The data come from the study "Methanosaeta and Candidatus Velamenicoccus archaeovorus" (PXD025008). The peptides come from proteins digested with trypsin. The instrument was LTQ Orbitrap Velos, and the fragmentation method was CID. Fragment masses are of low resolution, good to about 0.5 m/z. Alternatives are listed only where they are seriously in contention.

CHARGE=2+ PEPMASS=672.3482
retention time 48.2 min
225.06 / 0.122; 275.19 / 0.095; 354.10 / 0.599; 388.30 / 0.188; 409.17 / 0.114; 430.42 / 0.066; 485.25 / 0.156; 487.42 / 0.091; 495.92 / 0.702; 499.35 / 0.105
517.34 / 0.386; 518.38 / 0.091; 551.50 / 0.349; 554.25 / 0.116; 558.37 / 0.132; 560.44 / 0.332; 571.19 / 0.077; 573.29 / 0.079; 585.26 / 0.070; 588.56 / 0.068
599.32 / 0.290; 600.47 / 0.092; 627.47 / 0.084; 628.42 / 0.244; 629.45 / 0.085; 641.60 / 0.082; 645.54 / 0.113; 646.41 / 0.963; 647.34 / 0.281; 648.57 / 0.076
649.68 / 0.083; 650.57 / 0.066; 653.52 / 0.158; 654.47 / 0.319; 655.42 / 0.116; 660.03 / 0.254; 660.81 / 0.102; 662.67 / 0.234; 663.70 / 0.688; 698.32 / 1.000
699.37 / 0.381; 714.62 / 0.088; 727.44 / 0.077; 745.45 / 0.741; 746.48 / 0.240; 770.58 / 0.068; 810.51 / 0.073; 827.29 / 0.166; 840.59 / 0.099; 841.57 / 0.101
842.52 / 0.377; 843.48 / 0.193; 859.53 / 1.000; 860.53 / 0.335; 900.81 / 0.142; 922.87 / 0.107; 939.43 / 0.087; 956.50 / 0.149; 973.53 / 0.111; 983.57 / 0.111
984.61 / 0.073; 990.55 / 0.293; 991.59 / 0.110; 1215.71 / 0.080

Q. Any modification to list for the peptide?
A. Yes. What should be reported: cyclisation to pyroglutamate on the N-terminus.

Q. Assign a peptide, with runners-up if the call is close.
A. [-17.0265]-QLEMNVEELKK, probability 99%

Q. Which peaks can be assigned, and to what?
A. 225.06 (b2), 275.19 (y2), 354.10 (b3), 388.30 (y3), 430.42 (y7(2+)), 485.25 (b4), 495.92 (y8(2+)), 499.35 (y4-H2O), 517.34 (y4), 518.38 (y4 13C), 560.44 (y9(2+)), 571.19 (a5), 599.32 (b5), 600.47 (b5 13C), 628.42 (y5-H2O), 629.45 (y5-H2O 13C), 646.41 (y5), 647.34 (y5 13C), 663.70 (precursor-H2O(2+)), 698.32 (b6), 699.37 (b6 13C), 727.44 (y6-H2O), 745.45 (y6), 746.48 (y6 13C), 810.51 (b7-NH3), 827.29 (b7), 859.53 (y7), 860.53 (y7 13C), 939.43 (b8-NH3), 956.50 (b8), 973.53 (y8-NH3), 990.55 (y8), 991.59 (y8 13C)

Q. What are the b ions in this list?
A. b2, b3, b4, b5, b6, b7 and b8.

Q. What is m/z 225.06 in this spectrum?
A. The peak at m/z 225.06 is b2: the first 2 residues (QL), charge 1+.

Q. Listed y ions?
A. y2, y3, y4, y5, y6, y7, y8 and y9.

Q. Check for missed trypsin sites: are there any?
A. Missed after K10; count 1.